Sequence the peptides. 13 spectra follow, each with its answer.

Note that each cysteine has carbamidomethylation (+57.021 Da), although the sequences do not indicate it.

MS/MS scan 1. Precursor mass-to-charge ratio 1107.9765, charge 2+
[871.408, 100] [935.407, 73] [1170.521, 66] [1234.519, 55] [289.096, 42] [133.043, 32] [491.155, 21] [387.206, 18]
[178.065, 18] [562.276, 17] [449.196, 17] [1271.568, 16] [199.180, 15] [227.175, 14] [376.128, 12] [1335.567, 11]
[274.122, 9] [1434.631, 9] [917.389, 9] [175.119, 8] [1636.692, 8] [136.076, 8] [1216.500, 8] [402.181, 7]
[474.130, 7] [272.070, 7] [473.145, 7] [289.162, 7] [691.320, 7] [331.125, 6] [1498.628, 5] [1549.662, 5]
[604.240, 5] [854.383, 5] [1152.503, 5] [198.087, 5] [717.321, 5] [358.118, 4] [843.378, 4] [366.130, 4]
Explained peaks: 175.119 (y1), 289.162 (y2), 449.196 (y3), 562.276 (y4), 691.320 (y5), 935.407 (y7), 1234.519 (y10), 1335.567 (y11), 1498.628 (y12), 227.175 (b2), 387.206 (b3), 717.321 (b6), 871.408 (y7-CH4SO), 917.389 (y7-H2O), 1170.521 (y10-CH4SO), 1216.500 (y10-H2O), 1271.568 (y11-CH4SO), 1434.631 (y12-CH4SO), 1549.662 (y13-CH4SO), 1636.692 (y14-CH4SO), 199.180 (a2), 274.122 (internal-LC), 289.096 (internal-CQ), 331.125 (internal-QSD), 358.118 (internal-CQS-H2O), 366.130 (internal-SDY), 376.128 (internal-CQS), 402.181 (internal-LCQ), 491.155 (internal-CQSD), 133.043 (immonium C(cam)), 136.076 (immonium Y)
Matches:
1. ILCQSDYTPSDPM(ox)ELCNR, probability 0.99
Bonds covered: 11 of 17 | Measured neutral mass: 2213.938 Da

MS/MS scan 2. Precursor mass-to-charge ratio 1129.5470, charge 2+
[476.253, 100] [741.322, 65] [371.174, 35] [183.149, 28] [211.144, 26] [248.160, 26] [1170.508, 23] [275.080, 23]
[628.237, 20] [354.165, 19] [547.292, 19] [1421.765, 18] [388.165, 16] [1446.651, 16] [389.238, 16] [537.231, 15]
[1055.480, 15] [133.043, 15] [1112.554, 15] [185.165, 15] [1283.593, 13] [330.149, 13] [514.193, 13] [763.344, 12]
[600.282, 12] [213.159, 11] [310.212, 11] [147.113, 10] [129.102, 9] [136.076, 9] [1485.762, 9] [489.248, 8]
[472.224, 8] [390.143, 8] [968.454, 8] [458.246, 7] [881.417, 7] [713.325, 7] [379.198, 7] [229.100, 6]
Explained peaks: 147.113 (y1), 248.160 (y2), 379.198 (y3), 476.253 (y4), 547.292 (y5), 881.417 (y8), 968.454 (y9), 1055.480 (y10), 1170.508 (y11), 1283.593 (y12), 1446.651 (y13), 213.159 (b2), 310.212 (b3), 129.102 (y1-H2O), 458.246 (y4-H2O), 185.165 (a2), 183.149 (internal-LP-CO), 211.144 (internal-LP), 229.100 (internal-PM), 330.149 (internal-PMT), 371.174 (internal-PLC), 390.143 (internal-CTQ), 472.224 (internal-PLCT), 600.282 (internal-PLCTQ), 763.344 (internal-PLCTQY), 133.043 (immonium C(cam)), 136.076 (immonium Y)
Matches:
1. VLPLCTQYIDSSGNYAPMTK, probability 0.99
Bonds covered: 13 of 19 | Measured neutral mass: 2257.079 Da

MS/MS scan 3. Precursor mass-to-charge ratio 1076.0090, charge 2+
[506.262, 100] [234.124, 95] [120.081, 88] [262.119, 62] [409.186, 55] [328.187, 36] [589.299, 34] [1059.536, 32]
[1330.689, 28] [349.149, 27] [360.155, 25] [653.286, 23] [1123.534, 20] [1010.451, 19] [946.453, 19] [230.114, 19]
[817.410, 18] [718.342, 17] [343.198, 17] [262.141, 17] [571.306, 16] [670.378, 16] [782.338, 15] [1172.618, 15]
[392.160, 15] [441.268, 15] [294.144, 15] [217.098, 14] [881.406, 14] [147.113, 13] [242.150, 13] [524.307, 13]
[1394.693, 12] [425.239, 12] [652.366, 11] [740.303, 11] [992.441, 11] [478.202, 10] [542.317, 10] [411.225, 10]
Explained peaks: 147.113 (y1), 262.141 (y2), 506.262 (y4), 782.338 (y6), 881.406 (y7), 1010.451 (y8), 1123.534 (y9), 1394.693 (y12), 262.119 (b2), 409.186 (b3), 589.299 (y5-CH4SO), 718.342 (y6-CH4SO), 817.410 (y7-CH4SO), 946.453 (y8-CH4SO), 992.441 (y8-H2O), 1059.536 (y9-CH4SO), 1172.618 (y10-CH4SO), 1330.689 (y12-CH4SO), 392.160 (b3-NH3), 740.303 (b6-NH3), 234.124 (a2), 349.149 (internal-FSN), 360.155 (internal-PFD), 120.081 (immonium F)
Matches:
1. NFFSNFGTIIEVEM(ox)PFDK, probability 0.99
Bonds covered: 10 of 17 | Measured neutral mass: 2150.003 Da

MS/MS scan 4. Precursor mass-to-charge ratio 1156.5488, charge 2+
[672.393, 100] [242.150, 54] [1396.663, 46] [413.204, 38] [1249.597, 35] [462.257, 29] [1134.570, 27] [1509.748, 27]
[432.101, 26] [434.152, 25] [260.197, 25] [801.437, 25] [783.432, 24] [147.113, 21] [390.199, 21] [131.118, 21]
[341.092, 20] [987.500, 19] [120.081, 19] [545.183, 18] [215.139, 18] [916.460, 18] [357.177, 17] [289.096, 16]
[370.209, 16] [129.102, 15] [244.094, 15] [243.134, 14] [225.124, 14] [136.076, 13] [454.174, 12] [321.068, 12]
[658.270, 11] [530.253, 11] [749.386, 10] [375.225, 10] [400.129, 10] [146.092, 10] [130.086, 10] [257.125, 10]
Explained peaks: 147.113 (y1), 260.197 (y2), 375.225 (y3), 462.257 (y4), 672.393 (y6), 801.437 (y7), 916.460 (y8), 987.500 (y9), 1134.570 (y10), 1249.597 (y11), 1509.748 (y13), 242.150 (b2), 370.209 (b3), 129.102 (y1-H2O), 130.086 (y1-NH3), 783.432 (y7-H2O), 225.124 (b2-NH3), 257.125 (internal-QQ), 289.096 (internal-QC), 321.068 (internal-CC), 413.204 (internal-PLSD), 434.152 (internal-CCL), 120.081 (immonium F)
Matches:
1. LQQCCLLFDFADEPLSDLK, probability 0.99
Bonds covered: 13 of 18 | Measured neutral mass: 2311.083 Da

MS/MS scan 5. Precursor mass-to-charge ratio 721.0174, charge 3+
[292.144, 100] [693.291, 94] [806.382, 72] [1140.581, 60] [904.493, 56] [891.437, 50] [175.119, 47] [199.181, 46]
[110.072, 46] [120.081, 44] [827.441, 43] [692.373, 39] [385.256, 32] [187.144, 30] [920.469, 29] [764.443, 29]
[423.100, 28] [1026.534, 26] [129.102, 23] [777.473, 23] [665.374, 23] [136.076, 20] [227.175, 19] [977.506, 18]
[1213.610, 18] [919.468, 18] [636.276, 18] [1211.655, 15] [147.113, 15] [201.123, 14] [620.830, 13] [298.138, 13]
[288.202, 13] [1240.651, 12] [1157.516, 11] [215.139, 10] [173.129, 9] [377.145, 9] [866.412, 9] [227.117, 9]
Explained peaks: 175.119 (y1), 288.202 (y2), 385.256 (y3), 891.437 (y7), 1157.516 (b11), 827.441 (y7-CH4SO), 866.412 (b8-H2O), 110.072 (immonium H), 120.081 (immonium F)
Matches:
1. VFHQGESVASDLPFM(ox)DPLR, probability 0.90
Bonds covered: 5 of 18 | Measured neutral mass: 2160.030 Da

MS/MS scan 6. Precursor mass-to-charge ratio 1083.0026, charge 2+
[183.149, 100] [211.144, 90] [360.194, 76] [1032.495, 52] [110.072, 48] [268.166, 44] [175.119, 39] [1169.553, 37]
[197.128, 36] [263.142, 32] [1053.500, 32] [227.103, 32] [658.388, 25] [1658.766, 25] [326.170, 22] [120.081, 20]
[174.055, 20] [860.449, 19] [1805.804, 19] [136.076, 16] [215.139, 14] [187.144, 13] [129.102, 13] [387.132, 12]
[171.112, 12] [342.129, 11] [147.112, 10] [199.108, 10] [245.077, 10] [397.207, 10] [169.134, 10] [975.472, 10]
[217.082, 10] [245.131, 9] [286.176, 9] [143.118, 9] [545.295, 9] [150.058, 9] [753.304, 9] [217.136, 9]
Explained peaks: 150.058 (y1), 263.142 (y2), 360.194 (y3), 215.139 (b2), 286.176 (b3), 1053.500 (b9), 1805.804 (b15), 245.131 (y2-H2O), 197.128 (b2-H2O), 268.166 (b3-H2O), 187.144 (a2), 342.129 (internal-DEP), 753.304 (internal-PYFTDE), 110.072 (immonium H), 120.081 (immonium F), 136.076 (immonium Y)
Matches:
1. LTALDCLEHPYFTDEPLM, probability 0.90
Bonds covered: 6 of 17 | Measured neutral mass: 2163.991 Da

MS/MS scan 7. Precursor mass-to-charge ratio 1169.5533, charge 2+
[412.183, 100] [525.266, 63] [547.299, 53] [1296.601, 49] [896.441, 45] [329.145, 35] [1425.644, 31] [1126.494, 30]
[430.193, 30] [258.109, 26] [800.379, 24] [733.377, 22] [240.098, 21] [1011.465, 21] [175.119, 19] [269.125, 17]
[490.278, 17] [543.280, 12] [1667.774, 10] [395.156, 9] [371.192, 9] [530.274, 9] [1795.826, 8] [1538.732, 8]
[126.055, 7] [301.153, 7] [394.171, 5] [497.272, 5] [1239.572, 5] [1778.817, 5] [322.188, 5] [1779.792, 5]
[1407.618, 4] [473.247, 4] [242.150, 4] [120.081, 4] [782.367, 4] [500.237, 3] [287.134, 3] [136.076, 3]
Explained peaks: 175.119 (y1), 322.188 (y2), 490.278 (y4), 547.299 (y5), 733.377 (y6), 896.441 (y7), 1011.465 (y8), 1126.494 (y9), 1239.572 (y10), 1296.601 (y11), 1425.644 (y12), 1538.732 (y13), 1667.774 (y14), 1795.826 (y15), 258.109 (b2), 329.145 (b3), 430.193 (b4), 543.280 (b5), 800.379 (b7), 473.247 (y4-NH3), 530.274 (y5-NH3), 1778.817 (y15-NH3), 240.098 (b2-H2O), 412.183 (b4-H2O), 525.266 (b5-H2O), 782.367 (b7-H2O), 301.153 (a3), 242.150 (internal-IQ), 269.125 (internal-NAT-H2O), 287.134 (internal-NAT), 371.192 (internal-IQE), 500.237 (internal-QEIE), 120.081 (immonium F), 136.076 (immonium Y)
Matches:
1. (ac)-TNATIQEIEGIDDYWGPAFR, probability 0.99
Bonds covered: 17 of 19 | Measured neutral mass: 2337.092 Da

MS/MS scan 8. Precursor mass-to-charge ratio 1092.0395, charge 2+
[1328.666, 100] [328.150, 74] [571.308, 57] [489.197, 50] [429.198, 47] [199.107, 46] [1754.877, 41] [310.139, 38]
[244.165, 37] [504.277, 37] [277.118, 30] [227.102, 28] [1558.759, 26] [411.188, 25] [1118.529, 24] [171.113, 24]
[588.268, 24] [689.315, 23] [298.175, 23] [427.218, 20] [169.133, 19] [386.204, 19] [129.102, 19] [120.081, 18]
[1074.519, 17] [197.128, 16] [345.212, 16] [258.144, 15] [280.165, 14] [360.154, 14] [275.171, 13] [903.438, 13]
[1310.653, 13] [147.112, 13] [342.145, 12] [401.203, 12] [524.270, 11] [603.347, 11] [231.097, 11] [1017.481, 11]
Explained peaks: 147.112 (y1), 244.165 (y2), 345.212 (y3), 571.308 (y5), 903.438 (y9), 1017.481 (y10), 1118.529 (y11), 1328.666 (y13), 1558.759 (y15), 1754.877 (y17), 199.107 (b2), 328.150 (b3), 429.198 (b4), 129.102 (y1-H2O), 1310.653 (y13-H2O), 310.139 (b3-H2O), 411.188 (b4-H2O), 171.113 (a2), 401.203 (a4), 169.133 (internal-PV-CO), 197.128 (internal-PV), 227.102 (internal-PE), 231.097 (internal-ET), 280.165 (internal-TPV-H2O), 298.175 (internal-TPV), 386.204 (internal-ITNG), 427.218 (internal-ETPV), 524.270 (internal-PETPV)
Matches:
1. TPETPVTEPITNGSSTPETPK, probability 0.99
Bonds covered: 12 of 20 | Measured neutral mass: 2182.064 Da

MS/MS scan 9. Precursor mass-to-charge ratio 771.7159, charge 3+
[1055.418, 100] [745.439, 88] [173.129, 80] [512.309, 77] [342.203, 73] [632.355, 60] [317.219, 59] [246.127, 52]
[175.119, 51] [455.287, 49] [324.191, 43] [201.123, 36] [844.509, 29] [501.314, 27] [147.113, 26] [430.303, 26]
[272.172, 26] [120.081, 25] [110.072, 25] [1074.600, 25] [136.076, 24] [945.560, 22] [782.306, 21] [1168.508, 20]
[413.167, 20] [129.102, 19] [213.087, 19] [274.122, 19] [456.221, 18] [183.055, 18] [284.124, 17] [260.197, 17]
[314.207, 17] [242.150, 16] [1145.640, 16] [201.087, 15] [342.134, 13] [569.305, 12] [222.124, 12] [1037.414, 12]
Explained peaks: 175.119 (y1), 501.314 (y4), 632.355 (y5), 745.439 (y6), 844.509 (y7), 945.560 (y8), 1074.600 (y9), 1145.640 (y10), 274.122 (b2), 1055.418 (b10), 1168.508 (b11), 1037.414 (b10-H2O), 246.127 (a2), 173.129 (internal-TV-CO), 201.087 (internal-AE), 201.123 (internal-TV), 314.207 (internal-TVL), 110.072 (immonium H)
Matches:
1. CIATGHNADDIAETVLMNVLR, probability 0.99
Bonds covered: 10 of 20 | Measured neutral mass: 2312.126 Da

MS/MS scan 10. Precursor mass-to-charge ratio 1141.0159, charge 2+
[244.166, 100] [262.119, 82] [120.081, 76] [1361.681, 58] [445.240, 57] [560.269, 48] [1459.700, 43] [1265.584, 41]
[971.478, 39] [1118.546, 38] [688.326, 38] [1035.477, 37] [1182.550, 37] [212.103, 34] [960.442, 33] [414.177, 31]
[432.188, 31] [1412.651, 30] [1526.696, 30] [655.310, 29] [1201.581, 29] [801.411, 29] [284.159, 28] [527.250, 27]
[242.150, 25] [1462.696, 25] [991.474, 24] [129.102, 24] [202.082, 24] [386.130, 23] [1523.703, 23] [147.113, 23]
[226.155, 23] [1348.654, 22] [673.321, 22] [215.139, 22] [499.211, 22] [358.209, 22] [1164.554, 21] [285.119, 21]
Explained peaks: 147.113 (y1), 244.166 (y2), 358.209 (y3), 445.240 (y4), 560.269 (y5), 688.326 (y6), 801.411 (y7), 1035.477 (y9), 1182.550 (y10), 262.119 (b2), 129.102 (y1-H2O), 226.155 (y2-H2O), 971.478 (y9-CH4SO), 1118.546 (y10-CH4SO), 1265.584 (y11-CH4SO), 1412.651 (y12-CH4SO), 1526.696 (y13-CH4SO), 432.188 (b4-H2O), 202.082 (internal-NS), 212.103 (internal-NP), 215.139 (internal-TL), 242.150 (internal-LQ), 120.081 (immonium F)
Matches:
1. FNSTLQNFM(ox)FSM(ox)LQDSNPK, probability 0.99
Bonds covered: 10 of 18 | Measured neutral mass: 2280.017 Da

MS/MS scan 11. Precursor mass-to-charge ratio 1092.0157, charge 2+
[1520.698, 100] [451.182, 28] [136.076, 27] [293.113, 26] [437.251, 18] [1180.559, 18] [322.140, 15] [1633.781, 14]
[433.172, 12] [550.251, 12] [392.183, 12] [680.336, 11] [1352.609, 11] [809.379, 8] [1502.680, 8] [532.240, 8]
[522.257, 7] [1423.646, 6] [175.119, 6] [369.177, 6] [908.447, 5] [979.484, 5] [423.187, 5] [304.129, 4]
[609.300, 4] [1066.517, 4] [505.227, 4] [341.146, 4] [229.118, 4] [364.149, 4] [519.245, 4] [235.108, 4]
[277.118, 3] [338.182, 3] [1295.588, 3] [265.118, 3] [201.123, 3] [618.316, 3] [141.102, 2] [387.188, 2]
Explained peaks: 175.119 (y1), 338.182 (y2), 437.251 (y3), 609.300 (y5), 680.336 (y6), 809.379 (y7), 908.447 (y8), 979.484 (y9), 1066.517 (y10), 1180.559 (y11), 1295.588 (y12), 1352.609 (y13), 1423.646 (y14), 1520.698 (y15), 1633.781 (y16), 322.140 (b3), 451.182 (b4), 550.251 (b5), 1502.680 (y15-H2O), 304.129 (b3-H2O), 433.172 (b4-H2O), 532.240 (b5-H2O), 423.187 (a4), 522.257 (a5), 201.123 (internal-EV-CO), 229.118 (internal-EV), 235.108 (internal-AY), 265.118 (internal-YE-CO), 293.113 (internal-YE), 341.146 (internal-PAGD), 364.149 (internal-AYE), 387.188 (internal-SAVE), 392.183 (internal-YEV), 136.076 (immonium Y)
Matches:
1. SAYEVLPAGDNSAVEAGDVYR, probability 0.99
Bonds covered: 17 of 20 | Measured neutral mass: 2182.017 Da

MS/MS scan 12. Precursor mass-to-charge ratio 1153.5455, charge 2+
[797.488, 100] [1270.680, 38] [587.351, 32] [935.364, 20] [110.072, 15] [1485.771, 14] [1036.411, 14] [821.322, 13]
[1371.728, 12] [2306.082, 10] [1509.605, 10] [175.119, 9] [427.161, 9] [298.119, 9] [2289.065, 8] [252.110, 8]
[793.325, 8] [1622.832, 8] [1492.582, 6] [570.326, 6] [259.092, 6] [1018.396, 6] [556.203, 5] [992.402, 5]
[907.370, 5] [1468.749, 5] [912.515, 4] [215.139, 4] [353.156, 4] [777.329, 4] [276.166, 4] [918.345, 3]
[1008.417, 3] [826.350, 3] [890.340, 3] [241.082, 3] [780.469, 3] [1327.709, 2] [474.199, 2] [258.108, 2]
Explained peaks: 175.119 (y1), 276.166 (y2), 587.351 (y5), 797.488 (y7), 912.515 (y8), 1270.680 (y11), 1371.728 (y12), 1485.771 (y13), 1622.832 (y14), 298.119 (b2), 427.161 (b3), 556.203 (b4), 821.322 (b6), 935.364 (b7), 1036.411 (b8), 1509.605 (b12), 570.326 (y5-NH3), 780.469 (y7-NH3), 1468.749 (y13-NH3), 918.345 (b7-NH3), 1018.396 (b8-H2O), 1492.582 (b12-NH3), 793.325 (a6), 907.370 (a7), 1008.417 (a8), 2306.082 (parent), 215.139 (internal-TL), 241.082 (internal-EE-H2O), 252.110 (internal-HN), 258.108 (internal-EQ), 259.092 (internal-EE), 353.156 (internal-HNT), 474.199 (internal-PNFD), 110.072 (immonium H)
Matches:
1. (pyro)-QWEEQHNTPNFDPIPTLTR, probability 0.99
Bonds covered: 12 of 18 | Measured neutral mass: 2305.076 Da

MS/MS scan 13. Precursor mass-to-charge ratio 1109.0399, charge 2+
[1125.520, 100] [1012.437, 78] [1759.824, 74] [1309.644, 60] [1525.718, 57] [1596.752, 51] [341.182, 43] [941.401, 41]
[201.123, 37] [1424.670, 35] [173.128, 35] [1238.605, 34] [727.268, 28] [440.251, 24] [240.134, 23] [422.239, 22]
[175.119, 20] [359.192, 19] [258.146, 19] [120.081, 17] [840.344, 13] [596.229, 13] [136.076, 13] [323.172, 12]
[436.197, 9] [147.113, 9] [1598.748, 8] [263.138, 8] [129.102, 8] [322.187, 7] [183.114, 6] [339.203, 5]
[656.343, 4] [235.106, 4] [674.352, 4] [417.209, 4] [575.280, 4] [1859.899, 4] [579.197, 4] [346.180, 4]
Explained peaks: 175.119 (y1), 436.197 (y3), 596.229 (y4), 727.268 (y5), 840.344 (y6), 941.401 (y7), 1012.437 (y8), 1125.520 (y9), 1238.605 (y10), 1309.644 (y11), 1424.670 (y12), 1525.718 (y13), 1596.752 (y14), 1759.824 (y15), 201.123 (b2), 258.146 (b3), 359.192 (b4), 579.197 (y4-NH3), 183.114 (b2-H2O), 240.134 (b3-H2O), 341.182 (b4-H2O), 440.251 (b5-H2O), 674.352 (b7-H2O), 173.128 (a2), 235.106 (internal-YA), 263.138 (internal-VY), 346.180 (internal-TIM), 136.076 (immonium Y)
Matches:
1. TVGTVYATDAILATIMCCTR, probability 0.99
Bonds covered: 17 of 19 | Measured neutral mass: 2216.065 Da

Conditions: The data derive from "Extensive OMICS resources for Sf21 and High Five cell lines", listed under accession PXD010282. Species in the dataset: Spodoptera frugiperda and Trichoplusia ni. Peptides were produced with trypsin as the protease. Where isotope peaks gave a fragment's charge, it was converted to its singly charged m/z.